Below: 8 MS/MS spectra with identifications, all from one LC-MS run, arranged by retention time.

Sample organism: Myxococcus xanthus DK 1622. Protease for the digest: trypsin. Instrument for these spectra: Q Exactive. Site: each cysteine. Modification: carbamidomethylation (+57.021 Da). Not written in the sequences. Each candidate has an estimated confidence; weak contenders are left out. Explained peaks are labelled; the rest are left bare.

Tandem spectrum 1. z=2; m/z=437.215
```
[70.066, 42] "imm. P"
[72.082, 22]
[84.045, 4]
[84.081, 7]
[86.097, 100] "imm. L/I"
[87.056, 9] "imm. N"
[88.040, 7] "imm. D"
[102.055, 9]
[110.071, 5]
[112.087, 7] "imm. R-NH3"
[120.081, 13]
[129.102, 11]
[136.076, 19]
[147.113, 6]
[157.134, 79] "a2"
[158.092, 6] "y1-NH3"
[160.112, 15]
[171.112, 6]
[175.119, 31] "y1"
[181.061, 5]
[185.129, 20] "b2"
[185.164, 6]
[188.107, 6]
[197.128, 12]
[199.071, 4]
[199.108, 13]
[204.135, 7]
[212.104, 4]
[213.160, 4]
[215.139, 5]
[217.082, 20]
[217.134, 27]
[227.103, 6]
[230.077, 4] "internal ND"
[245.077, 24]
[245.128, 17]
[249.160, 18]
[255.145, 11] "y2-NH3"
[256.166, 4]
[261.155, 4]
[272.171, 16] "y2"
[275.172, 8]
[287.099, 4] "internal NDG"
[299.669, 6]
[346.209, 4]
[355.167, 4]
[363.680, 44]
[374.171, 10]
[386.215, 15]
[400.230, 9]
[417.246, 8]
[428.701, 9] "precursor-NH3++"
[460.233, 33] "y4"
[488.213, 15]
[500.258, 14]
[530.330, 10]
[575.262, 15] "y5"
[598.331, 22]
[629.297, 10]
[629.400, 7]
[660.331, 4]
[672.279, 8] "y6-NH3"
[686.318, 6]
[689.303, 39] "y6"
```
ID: ALNDGMPR
Est. probability: 99%
Probably co-isolated: DEVLAAAGK (2+, m/z 437.24): 147.113 is y1; 204.135 is y2; 245.077 is b2; 275.172 is y3; 346.209 is y4; 417.246 is y5; 530.330 is y6; 629.400 is y7

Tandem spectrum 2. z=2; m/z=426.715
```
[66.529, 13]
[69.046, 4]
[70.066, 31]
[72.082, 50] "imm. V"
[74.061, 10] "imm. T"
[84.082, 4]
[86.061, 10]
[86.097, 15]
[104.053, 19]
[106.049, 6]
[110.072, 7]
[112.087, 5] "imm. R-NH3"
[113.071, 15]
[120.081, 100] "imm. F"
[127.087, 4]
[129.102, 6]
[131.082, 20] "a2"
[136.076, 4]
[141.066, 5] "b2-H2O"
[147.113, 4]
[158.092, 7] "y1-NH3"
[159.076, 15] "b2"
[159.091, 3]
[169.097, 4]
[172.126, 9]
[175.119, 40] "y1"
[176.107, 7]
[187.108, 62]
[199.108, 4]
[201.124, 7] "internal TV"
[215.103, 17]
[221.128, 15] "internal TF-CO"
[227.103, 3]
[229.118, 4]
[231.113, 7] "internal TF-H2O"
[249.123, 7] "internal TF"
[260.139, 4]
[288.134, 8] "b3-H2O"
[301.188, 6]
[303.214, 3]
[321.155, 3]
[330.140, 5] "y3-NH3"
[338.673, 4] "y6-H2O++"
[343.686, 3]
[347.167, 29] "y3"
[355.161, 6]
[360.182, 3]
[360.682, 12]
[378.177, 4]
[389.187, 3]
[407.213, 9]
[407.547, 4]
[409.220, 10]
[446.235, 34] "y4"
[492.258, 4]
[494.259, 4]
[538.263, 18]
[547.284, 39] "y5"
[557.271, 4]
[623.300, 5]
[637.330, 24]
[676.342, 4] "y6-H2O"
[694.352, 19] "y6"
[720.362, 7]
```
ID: GTFTVGDR
Est. probability: 99%

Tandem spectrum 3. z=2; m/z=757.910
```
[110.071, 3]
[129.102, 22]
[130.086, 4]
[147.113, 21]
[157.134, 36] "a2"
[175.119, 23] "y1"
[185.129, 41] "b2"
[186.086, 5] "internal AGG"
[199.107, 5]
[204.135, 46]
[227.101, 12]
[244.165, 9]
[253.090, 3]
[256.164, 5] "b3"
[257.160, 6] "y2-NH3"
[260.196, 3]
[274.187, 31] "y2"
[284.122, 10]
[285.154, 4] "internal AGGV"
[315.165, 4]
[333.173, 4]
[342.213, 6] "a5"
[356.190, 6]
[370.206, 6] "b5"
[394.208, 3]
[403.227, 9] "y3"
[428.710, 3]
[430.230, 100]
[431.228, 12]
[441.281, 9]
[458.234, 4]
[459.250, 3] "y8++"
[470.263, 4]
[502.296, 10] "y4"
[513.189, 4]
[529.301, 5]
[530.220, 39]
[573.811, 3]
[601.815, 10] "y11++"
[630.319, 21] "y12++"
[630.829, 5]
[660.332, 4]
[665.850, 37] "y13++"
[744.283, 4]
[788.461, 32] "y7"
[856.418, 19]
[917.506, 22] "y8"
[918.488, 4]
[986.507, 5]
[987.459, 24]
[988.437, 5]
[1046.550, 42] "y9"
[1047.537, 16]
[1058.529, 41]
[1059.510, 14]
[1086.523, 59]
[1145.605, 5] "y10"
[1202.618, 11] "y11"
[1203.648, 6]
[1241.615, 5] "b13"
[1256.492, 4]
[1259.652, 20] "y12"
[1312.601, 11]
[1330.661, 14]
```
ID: ALAGGVEEGTKVEVR
Est. probability: 99%

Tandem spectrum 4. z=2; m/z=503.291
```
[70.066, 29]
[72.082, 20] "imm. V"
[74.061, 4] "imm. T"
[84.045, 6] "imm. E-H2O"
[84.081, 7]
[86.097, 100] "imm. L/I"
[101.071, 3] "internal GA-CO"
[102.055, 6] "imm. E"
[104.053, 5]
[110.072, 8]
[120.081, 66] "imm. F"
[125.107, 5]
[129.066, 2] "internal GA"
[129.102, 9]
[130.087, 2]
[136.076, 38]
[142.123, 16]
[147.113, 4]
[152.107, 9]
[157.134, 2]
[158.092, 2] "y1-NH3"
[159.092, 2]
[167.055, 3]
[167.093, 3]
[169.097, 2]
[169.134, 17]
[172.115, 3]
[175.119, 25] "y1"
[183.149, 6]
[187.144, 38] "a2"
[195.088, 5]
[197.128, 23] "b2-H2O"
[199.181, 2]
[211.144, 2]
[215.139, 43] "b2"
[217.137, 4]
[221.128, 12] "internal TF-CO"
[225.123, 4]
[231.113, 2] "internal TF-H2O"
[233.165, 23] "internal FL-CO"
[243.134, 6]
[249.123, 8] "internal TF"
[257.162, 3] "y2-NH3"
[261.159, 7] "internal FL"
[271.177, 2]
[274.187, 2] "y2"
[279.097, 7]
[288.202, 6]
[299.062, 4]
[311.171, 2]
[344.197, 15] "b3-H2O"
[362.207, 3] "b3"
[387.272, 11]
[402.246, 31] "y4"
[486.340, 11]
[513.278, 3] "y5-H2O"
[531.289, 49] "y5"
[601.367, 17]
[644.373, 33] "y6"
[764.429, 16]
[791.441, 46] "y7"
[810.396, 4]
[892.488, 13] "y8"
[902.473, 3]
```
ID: LTFLEGAVR
Est. probability: 99%
Probably co-isolated: ELYDVVLR (2+, m/z 503.78): 243.134 is b2; 288.202 is y2; 387.272 is y3; 486.340 is y4; 601.367 is y5; 764.429 is y6

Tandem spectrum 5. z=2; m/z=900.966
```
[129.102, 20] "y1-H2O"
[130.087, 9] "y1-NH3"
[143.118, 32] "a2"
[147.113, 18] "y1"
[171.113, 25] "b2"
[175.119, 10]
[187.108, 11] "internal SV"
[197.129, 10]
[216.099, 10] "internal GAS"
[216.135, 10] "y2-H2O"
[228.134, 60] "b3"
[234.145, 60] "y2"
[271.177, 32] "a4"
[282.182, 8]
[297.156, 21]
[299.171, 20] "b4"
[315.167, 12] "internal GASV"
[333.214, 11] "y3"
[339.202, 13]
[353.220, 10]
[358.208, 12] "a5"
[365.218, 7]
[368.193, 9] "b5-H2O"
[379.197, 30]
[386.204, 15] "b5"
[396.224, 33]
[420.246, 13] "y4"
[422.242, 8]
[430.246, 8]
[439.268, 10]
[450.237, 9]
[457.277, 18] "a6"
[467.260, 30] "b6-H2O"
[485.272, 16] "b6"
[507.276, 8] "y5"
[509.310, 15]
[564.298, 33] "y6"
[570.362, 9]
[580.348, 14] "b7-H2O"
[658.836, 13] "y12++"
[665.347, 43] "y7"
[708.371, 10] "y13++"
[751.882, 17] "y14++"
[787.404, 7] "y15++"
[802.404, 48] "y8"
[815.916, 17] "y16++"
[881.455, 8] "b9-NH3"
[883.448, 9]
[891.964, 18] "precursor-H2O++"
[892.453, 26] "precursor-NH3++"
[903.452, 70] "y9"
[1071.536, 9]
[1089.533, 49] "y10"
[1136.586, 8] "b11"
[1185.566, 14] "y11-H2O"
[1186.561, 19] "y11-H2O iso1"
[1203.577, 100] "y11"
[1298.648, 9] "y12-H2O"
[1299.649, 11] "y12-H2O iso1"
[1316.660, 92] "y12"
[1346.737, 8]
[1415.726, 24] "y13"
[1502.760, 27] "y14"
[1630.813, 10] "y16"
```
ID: GLGASVLNWTHTGSSVSK
Est. probability: 99%

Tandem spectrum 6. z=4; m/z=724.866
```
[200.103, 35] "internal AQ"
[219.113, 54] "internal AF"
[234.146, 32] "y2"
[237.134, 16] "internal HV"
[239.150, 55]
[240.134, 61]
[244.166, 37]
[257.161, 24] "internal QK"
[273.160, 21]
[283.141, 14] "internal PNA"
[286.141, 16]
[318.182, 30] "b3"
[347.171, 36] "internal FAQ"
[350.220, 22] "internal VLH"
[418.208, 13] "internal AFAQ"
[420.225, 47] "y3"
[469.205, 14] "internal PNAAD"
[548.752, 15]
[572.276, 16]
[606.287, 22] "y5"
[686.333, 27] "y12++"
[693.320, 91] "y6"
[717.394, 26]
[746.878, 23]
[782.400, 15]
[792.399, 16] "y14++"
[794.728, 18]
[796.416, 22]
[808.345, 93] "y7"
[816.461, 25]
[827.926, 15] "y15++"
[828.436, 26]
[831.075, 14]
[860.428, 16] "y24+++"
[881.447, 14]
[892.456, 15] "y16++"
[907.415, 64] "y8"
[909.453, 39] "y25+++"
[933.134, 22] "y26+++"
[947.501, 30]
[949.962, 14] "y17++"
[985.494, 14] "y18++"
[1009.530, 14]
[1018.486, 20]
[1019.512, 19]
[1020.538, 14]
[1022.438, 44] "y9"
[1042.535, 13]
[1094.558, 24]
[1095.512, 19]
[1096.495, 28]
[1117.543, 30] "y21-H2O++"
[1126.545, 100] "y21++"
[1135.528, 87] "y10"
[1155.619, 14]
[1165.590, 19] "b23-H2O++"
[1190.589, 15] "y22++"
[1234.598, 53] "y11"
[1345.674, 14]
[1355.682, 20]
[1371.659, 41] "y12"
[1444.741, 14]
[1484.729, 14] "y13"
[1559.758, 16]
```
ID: VAFAQKPNAADEAVLHVIDVDSGEWSK
Est. probability: 99%

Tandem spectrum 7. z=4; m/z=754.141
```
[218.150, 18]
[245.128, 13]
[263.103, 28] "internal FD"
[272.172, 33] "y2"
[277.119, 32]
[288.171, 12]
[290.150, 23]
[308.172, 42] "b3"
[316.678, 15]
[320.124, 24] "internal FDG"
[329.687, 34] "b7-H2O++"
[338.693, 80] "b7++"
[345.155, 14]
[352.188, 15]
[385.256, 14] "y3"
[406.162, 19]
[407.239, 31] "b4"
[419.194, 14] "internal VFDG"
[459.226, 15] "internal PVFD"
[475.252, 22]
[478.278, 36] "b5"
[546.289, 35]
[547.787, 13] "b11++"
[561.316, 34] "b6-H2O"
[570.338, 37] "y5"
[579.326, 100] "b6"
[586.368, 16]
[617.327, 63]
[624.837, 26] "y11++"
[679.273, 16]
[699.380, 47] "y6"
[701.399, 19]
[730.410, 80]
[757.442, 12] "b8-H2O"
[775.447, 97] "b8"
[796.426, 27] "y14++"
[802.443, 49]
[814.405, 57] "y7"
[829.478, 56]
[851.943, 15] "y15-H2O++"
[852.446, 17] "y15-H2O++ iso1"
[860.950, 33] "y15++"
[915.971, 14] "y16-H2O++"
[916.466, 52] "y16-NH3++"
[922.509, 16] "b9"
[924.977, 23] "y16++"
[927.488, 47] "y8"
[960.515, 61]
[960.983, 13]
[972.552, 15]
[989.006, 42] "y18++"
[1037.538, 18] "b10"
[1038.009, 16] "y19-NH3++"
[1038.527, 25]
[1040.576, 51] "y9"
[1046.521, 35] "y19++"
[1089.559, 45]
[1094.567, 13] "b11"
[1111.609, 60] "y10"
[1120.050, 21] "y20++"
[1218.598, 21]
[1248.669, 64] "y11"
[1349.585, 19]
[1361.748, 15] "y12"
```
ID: GIHVATPVFDGAQETEIHALLDEGQLPR
Est. probability: 99%

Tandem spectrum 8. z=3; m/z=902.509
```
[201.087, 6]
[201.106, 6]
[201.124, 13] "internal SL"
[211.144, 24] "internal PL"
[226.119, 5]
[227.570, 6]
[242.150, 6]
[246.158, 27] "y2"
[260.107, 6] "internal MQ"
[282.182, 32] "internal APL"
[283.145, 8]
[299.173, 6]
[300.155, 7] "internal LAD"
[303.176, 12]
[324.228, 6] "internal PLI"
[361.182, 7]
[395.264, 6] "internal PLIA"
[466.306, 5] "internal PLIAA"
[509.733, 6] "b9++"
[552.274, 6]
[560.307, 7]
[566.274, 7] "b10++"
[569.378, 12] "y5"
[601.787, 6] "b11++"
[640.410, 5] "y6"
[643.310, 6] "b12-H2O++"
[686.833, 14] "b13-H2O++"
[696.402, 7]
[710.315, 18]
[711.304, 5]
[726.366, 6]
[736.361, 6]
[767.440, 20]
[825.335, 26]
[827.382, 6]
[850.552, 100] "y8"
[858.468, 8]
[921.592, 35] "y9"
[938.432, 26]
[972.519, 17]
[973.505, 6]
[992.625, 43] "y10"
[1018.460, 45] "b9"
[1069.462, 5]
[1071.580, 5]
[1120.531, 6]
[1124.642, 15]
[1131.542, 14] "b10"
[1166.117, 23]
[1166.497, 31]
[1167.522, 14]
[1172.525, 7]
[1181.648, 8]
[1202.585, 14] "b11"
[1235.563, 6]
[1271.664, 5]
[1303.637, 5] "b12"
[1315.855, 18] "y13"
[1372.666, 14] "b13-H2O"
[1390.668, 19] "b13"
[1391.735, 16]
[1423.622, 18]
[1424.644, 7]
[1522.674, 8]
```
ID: RMQSESLADIATSPLIAAPLAPLLAR
Est. probability: 90%
Probably co-isolated: QGLAQDDVFESIEAEVNAQVDQAVK (3+, m/z 901.77): 299.173 is b3; 560.307 is y5; 858.468 is y8; 1071.580 is y10; 1271.664 is y12